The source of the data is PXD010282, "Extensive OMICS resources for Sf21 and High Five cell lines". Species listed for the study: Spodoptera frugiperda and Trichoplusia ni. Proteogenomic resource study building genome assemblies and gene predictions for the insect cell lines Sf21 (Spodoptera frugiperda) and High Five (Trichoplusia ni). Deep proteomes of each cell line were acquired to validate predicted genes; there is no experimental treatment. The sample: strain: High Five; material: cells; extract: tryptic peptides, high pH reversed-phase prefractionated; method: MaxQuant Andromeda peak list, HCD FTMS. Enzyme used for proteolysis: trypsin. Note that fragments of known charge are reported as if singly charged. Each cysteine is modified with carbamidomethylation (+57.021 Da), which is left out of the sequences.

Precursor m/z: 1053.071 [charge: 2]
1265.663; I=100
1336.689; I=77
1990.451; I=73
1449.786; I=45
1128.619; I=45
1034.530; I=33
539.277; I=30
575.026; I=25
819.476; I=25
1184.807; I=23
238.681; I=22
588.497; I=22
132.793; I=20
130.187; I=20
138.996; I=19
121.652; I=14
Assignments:
539.277 b(6)-H2O+
1128.619 y(12)+
1265.663 y(13)+
1336.689 y(14)+
1449.786 y(15)+
Putative peptide: TPATVSVLAHGALVEAVGAGER
Estimated confidence: low
Also possible: none close